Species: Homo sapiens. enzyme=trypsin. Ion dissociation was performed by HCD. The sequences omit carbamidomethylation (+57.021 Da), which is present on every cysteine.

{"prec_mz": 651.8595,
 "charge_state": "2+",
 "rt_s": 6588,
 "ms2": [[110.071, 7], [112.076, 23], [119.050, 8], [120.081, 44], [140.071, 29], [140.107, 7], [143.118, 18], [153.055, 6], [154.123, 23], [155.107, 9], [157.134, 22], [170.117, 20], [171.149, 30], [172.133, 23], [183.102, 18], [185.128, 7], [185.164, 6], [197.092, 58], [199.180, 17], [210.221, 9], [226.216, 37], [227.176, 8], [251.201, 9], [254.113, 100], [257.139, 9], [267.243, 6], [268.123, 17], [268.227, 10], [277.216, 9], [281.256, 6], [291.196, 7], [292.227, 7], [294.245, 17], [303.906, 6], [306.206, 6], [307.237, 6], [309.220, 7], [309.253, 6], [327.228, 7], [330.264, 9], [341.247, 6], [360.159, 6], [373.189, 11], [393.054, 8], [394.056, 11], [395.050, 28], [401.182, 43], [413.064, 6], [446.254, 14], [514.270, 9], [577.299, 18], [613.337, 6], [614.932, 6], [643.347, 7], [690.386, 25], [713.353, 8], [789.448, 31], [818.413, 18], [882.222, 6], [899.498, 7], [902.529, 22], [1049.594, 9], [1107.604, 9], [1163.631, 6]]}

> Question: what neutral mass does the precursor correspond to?
1301.704 Da, from (m/z − 1.00728) × 2.

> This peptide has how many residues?
Number of residues: 12.

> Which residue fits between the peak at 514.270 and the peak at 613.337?
The separation is 99.067, consistent with valine (V) at residue mass 99.068.

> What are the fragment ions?
ion	m/z
y4	446.254
y5	577.299
y6	690.386
y7	789.448
y8	902.529
y9	1049.594
y11	1163.631
b1	140.071
b2	197.092
b3	254.113
b4	401.182
b5	514.270
b6	613.337
a1	112.076
a4	373.189
precursor-NH3 2+	643.347
int AL-CO	157.134
int AL	185.128
int IMD	360.159
imm. F	120.081

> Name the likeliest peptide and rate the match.
1. [Acetyl]-PGGFLVIMDALK | 0.99